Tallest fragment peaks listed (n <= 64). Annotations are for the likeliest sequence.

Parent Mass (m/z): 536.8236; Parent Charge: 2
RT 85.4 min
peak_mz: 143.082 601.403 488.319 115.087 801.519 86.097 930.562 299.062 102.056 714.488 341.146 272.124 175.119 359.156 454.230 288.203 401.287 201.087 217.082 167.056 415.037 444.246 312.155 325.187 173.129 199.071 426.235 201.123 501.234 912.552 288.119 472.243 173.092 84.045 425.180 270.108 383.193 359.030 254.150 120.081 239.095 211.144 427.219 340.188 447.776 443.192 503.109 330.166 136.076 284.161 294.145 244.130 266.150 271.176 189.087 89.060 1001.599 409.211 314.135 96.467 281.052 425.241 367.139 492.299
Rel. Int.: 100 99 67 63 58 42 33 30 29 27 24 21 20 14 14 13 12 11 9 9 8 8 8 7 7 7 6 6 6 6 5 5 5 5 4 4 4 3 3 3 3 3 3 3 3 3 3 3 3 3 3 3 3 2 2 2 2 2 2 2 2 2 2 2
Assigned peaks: y1 at 175.12, y2 at 288.20, y3 at 401.29, y4 at 488.32, y5 at 601.40, y6 at 714.49, y7 at 801.52, y8 at 930.56, y9 at 1001.60, b2 at 143.08, b3 at 272.12, b4 at 359.16, b5 at 472.24, y2-NH3 at 271.18, y8-H2O at 912.55, y9-H2O 2+ at 492.30, b4-H2O at 341.15, b5-H2O at 454.23, a2 at 115.09, a3 at 244.13, a5 at 444.25, int(AE-CO) at 173.09, int(SI-CO) at 173.13, int(ES-CO) at 189.09, int(ES-H2O) at 199.07, int(AE) at 201.09, int(SI) at 201.12, int(ES) at 217.08, int(AES-H2O) at 270.11, int(AES) at 288.12, int(ESI-H2O) at 312.16, int(ESI) at 330.17, imm. E-H2O at 84.05, imm. L/I at 86.10, imm. E at 102.06
Best candidate: AAESILSILR (confidence 0.99)
PTMs: none | Monoisotopic mass: 1071.6288 Da | Backbone bonds with an ion: 9 of 9 | From protein: UDP-glucose 6-dehydrogenase (WBGene00104188, A0A2A6CGW9) | Measured neutral mass: 1071.633 Da

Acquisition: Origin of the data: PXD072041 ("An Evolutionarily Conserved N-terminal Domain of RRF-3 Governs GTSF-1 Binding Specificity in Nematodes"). Species in the dataset: Caenorhabditis briggsae and Pristionchus pacificus. Experimental condition: material: whole animals (gravid adults); genotype: wild type; treatment: IgG control (rabbit IgG); time: adult; extract: immunoprecipitation. Peptides were generated by digestion with trypsin. Mass spectrometer: Q Exactive Plus. Fragmentation method: HCD.